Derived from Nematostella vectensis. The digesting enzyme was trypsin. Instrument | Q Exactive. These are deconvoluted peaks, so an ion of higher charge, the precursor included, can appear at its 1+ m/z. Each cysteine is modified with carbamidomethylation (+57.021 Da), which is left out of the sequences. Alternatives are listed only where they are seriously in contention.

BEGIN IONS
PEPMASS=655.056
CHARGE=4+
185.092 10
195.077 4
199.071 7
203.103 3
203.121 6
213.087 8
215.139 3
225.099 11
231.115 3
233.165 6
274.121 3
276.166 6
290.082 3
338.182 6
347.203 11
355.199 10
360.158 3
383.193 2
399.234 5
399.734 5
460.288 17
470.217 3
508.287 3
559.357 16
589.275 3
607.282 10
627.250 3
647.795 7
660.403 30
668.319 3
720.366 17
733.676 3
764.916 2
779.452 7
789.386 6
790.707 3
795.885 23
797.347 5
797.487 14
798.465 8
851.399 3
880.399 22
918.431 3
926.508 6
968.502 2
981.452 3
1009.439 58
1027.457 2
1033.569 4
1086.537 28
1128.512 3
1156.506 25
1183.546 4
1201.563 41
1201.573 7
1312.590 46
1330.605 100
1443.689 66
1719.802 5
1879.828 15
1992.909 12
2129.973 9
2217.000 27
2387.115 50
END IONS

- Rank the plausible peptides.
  {"ETGLSHLCEFIEDCEHTVLATR": "99%"}

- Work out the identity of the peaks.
  a2 (203.103), b2-H2O (213.087), int. SH (225.099), int. LC (274.121), y2 (276.166), int. CE (290.082), int. LSH (338.182), y3 (347.203), b4-H2O (383.193), y7(2+) (399.234), y7(2+) 13C (399.734), y4 (460.288), y5 (559.357), b6-H2O (607.282), y6 (660.403), b7-H2O (720.366), y7-H2O (779.452), y13(2+) (795.885), y14-H2O(2+) (851.399), b8-H2O (880.399), y8 (926.508), b9-H2O (1009.439), b9 (1027.457), y9 (1086.537), b10-H2O (1156.506), y10-H2O (1183.546), y10 (1201.563), y11-H2O (1312.590), y11 (1330.605), y12 (1443.689), y14 (1719.802), y15 (1879.828), y16 (1992.909), y17 (2129.973), y18 (2217.000), y20 (2387.115)

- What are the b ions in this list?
  b9.

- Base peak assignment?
  The signal at m/z 1330.605 corresponds to y11, namely the last 11 residues (EDCEHTVLATR), charge 1+.